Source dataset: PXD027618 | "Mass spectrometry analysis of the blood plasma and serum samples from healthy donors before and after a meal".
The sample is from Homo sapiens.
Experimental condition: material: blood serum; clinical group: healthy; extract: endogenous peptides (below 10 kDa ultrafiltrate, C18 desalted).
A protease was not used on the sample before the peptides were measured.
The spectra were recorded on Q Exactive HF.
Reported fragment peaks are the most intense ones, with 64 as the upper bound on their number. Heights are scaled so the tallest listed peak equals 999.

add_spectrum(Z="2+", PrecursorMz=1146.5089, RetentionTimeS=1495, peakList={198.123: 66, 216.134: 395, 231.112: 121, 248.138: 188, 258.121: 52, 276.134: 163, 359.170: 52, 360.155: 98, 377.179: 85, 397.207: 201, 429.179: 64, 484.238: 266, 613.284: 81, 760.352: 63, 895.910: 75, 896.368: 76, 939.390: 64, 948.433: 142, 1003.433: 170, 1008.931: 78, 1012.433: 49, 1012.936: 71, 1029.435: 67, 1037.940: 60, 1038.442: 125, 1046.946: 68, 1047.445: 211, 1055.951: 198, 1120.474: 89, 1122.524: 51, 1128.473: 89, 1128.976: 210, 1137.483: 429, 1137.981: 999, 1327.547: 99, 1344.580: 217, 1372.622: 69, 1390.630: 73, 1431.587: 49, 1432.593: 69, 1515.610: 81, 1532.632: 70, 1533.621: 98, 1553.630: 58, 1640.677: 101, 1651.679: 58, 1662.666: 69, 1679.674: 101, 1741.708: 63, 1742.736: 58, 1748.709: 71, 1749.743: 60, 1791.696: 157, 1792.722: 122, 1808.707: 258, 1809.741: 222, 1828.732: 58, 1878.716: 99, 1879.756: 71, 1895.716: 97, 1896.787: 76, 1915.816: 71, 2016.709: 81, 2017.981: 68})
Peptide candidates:
1. QFTSSTSYNRGDSTFESKSY (confidence 99%)
PTMs: none
Intensity explained: 62%
Cleavages seen: 11 of 19
Protein: Fibrinogen alpha chain (FGA, P02671)
Residues: 582-601
Residues the ladder does not order: Q1-F2, S4-Y8, N9-R10, G11-D12, K18-S19
Peak annotations: {"SK-H2O internal": 198.123, "SK internal": 216.134, "a2": 248.138, "b2-H2O": 258.121, "b2": 276.134, "b3-H2O": 359.170, "b3-NH3": 360.155, "b3": 377.179, "y3": 397.207, "y4": 484.238, "y5": 613.284, "y6": 760.352, "b16-NH3²⁺": 896.368, "b17-H2O²⁺": 939.390, "y8": 948.433, "b18-H2O²⁺": 1003.433, "y18²⁺": 1008.931, "b19-H2O²⁺": 1046.946, "b19-NH3²⁺": 1047.445, "b19²⁺": 1055.951, "y10": 1120.474, "p-H2O²⁺": 1137.483, "p-NH3²⁺": 1137.981, "b12-NH3": 1327.547, "b12": 1344.580, "y12-H2O": 1372.622, "y12": 1390.630, "b13": 1431.587, "b13 isotope": 1432.593, "b14-NH3": 1515.610, "b14": 1532.632, "y17": 1915.816}